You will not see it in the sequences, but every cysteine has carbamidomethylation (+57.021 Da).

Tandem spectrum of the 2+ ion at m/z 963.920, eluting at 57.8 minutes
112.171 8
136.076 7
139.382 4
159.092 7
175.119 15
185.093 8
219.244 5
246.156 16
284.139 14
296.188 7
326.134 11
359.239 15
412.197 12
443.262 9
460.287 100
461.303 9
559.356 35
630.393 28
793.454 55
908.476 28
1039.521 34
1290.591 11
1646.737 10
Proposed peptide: ADPWQ(deam)ECMDYAVTLAR
P(correct): 0.95
Alternative assignments: none
Modifications: deamidation on Q5
Chemical formula: C83H123N21O28S2
Theoretical neutral mass: 1925.8288 Da
Backbone bonds with an ion: 9 of 15
Residues whose order the peaks leave open: A1-C7
Peaks accounted for:
136.076	immonium Y
159.092	immonium W
175.119	y1
246.156	y2
284.139	int(PW)
359.239	y3
443.262	y4-NH3
460.287	y4
559.356	y5
630.393	y6
793.454	y7
908.476	y8
1039.521	y9

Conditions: Sample: Homo sapiens. Digestion enzyme: trypsin. Frag. method: HCD.